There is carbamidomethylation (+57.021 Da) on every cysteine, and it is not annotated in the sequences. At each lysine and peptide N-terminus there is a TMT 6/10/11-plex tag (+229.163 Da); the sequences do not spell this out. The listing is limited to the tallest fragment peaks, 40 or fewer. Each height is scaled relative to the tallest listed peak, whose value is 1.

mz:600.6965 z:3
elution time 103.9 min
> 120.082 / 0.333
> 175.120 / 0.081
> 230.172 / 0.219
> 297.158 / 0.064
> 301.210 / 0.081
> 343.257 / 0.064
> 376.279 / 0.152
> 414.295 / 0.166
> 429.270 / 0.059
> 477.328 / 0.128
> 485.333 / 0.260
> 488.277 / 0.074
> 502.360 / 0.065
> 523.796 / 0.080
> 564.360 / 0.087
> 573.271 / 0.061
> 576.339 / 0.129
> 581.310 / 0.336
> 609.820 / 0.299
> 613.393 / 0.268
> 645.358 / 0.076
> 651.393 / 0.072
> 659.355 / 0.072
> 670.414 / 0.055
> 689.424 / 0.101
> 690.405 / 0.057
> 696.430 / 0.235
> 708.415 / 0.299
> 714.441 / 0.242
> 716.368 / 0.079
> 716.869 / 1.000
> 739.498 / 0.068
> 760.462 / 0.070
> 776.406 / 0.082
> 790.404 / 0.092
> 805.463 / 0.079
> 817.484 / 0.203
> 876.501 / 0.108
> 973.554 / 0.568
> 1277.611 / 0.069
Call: ALAQTIPAQEFIIR
Certainty: very high, 99%
Modified residues: only the fixed ones
Elemental formula: C80[13C]4H139N20[15N]O22
Calculated monoisotopic mass: 1799.0508 Da
Bonds covered: 9 of 13
Source protein: GCN5-related N-acetyltransferase (Dhaf_2383, B8FTH8)
Protein positions: 241-254
Protein's organism: Desulfitobacterium hafniense
Assignments:
> 120.082 / 0.333 (imm(F))
> 175.120 / 0.081 (y1)
> 230.172 / 0.219 (tag ion)
> 297.158 / 0.064 (int(PAQ))
> 301.210 / 0.081 (b1)
> 343.257 / 0.064 (unknown)
> 376.279 / 0.152 (unknown)
> 414.295 / 0.166 (b2)
> 429.270 / 0.059 (unknown)
> 477.328 / 0.128 (unknown)
> 485.333 / 0.260 (b3)
> 488.277 / 0.074 (unknown)
> 502.360 / 0.065 (unknown)
> 523.796 / 0.080 (unknown)
> 564.360 / 0.087 (unknown)
> 573.271 / 0.061 (int(PAQEF))
> 576.339 / 0.129 (unknown)
> 581.310 / 0.336 (unknown)
> 609.820 / 0.299 (unknown)
> 613.393 / 0.268 (b4)
> 645.358 / 0.076 (unknown)
> 651.393 / 0.072 (unknown)
> 659.355 / 0.072 (unknown)
> 670.414 / 0.055 (unknown)
> 689.424 / 0.101 (unknown)
> 690.405 / 0.057 (unknown)
> 696.430 / 0.235 (b5-H2O)
> 708.415 / 0.299 (unknown)
> 714.441 / 0.242 (b5)
> 716.368 / 0.079 (unknown)
> 716.869 / 1.000 (unknown)
> 739.498 / 0.068 (unknown)
> 760.462 / 0.070 (unknown)
> 776.406 / 0.082 (unknown)
> 790.404 / 0.092 (unknown)
> 805.463 / 0.079 (y6)
> 817.484 / 0.203 (unknown)
> 876.501 / 0.108 (y7)
> 973.554 / 0.568 (y8)
> 1277.611 / 0.069 (unknown)

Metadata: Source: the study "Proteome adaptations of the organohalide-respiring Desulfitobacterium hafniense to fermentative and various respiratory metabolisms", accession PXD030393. Derived from Desulfitobacterium hafniense DCB-2. Recorded for this sample: strain: DCB-2; material: cells; extract: OFF-Gel peptide fraction; fraction: 07. Digested with trypsin. Spectra were acquired by HCD fragmentation; the instrument was Orbitrap Fusion Lumos.